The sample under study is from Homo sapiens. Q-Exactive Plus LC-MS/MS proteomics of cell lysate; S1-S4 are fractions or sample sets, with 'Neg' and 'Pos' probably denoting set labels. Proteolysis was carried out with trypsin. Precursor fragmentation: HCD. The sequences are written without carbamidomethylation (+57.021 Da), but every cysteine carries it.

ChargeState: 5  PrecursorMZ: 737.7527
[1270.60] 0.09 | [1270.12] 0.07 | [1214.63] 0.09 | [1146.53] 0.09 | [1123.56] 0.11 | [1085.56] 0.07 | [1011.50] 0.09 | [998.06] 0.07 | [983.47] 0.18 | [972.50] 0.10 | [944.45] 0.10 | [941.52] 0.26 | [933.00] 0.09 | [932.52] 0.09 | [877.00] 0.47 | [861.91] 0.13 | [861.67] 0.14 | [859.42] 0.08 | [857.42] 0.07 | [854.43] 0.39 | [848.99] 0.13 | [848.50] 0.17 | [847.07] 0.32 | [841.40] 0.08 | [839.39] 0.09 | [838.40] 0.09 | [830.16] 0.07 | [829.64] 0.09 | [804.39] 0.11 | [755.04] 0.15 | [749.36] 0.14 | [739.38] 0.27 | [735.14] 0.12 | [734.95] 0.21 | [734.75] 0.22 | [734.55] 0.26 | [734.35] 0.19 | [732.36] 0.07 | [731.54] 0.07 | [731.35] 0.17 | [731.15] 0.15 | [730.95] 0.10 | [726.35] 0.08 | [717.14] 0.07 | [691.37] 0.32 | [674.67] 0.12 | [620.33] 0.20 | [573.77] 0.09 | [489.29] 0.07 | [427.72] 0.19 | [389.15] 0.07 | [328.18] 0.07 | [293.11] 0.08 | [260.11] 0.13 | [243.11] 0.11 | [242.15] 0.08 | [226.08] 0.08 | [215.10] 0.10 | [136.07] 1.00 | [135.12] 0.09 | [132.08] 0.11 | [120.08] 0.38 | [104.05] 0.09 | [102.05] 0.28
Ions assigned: imm. Y (136.07) | y6 (854.43) | imm. F (120.08) | b21^3 (847.07) | y5 (691.37) | imm. E (102.05) | prec-17^5+i (734.55) | prec-17^5+2i (734.75) | prec-17^5+3i (734.95) | y4 (620.33) | prec-17^5 (734.35) | y6^2 (427.72) | y7 (983.47) | b19^3 (755.04) | b16^3 (674.67) | b2 (243.11) | b23^3 (944.45) | b16^2 (1011.50) | imm. M (104.05) | y8 (1146.53) | y8^2 (573.77) | int(EY) (293.11) | b2-17 (226.08) | y3 (489.29) | b21^2 (1270.12)
Best hit: NQQFHKEREQPPRFAQPGSFEYEYAMRWK
Reliability: 90%
Modifications: none
Formula: C167H238N48O46S
Calculated mass: 3683.7481 Da
Error: -5.7 ppm
Matched intensity: 54%
Protein match: Non-POU domain-containing octamer-binding protein (NONO, Q15233)
Residues: 244-272
Neutral mass: 3683.727 Da